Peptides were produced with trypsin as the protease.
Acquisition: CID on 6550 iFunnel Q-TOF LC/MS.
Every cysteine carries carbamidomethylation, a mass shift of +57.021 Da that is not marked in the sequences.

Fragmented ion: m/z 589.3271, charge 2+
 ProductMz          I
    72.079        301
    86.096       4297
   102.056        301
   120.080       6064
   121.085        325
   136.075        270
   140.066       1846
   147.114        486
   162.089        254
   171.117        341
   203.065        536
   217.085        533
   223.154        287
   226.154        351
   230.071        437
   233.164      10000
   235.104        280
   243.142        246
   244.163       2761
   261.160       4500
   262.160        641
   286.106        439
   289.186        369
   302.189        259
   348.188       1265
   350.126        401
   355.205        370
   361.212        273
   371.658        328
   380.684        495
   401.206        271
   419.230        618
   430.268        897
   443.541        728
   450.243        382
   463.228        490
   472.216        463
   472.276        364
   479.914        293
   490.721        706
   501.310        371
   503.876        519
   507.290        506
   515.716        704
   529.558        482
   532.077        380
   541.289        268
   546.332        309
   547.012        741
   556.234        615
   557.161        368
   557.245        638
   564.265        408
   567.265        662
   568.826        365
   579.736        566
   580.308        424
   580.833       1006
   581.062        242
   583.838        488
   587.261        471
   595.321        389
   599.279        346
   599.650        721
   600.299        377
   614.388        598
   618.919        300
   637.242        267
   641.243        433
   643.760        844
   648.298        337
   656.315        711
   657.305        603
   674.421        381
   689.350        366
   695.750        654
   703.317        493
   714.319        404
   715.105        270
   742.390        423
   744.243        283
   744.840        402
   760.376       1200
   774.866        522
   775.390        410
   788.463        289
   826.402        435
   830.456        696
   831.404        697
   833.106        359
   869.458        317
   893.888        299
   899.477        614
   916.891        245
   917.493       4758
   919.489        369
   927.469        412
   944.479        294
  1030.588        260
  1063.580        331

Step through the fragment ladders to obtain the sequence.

A precursor at m/z 589.3271 with charge 2+ means a neutral mass of 1176.640 Da.

y ions read from the C-terminal end; the starting point is water plus a proton (19.018):
y1 147.114: +128.096 = K
y2 244.163: +97.049 = P
y4 430.268: +186.105 = a gap, perhaps S + V
y5 501.310: +71.042 = A
y6 614.388: +113.078 = L/I
y8 830.456: +216.068 = a gap, perhaps D + T, or E + S
y9 917.493: +87.037 = S
y10 1030.588: +113.095 = L/I
Remaining mass between the last y ion and MH+: 147.06 = F

b series from the N-terminal end, starting value H+ (1.007):
b2 261.160: +260.153 = a gap, perhaps F + L/I
b3 348.188: +87.028 = S
b5 564.265: +216.077 = a gap, perhaps D + T, or E + S

Partial sequence: FLS[216.077]LA[186.105]PK. Leu and Ile weigh the same, so both are written L.

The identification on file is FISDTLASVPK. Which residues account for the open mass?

DT accounts for the 216.077 gap (calc. 216.075).
SV accounts for the 186.105 gap (calc. 186.100).
Calculated mass 1176.639 Da; observed 1176.640 Da.

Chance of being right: 0.99
Fragment ions: 72.079: imm V, 86.096: imm L/I, 120.080: imm F, 121.085: imm F 13C, 147.114: y1, 203.065: internal SD, 226.154: y2-H2O, 233.164: a2, 244.163: y2, 261.160: b2, 348.188: b3, 401.206: internal DTLA, 430.268: y4, 450.243: y9-H2O^2, 501.310: y5, 564.265: b5, 614.388: y6, 830.456: y8, 899.477: y9-H2O, 917.493: y9, 1030.588: y10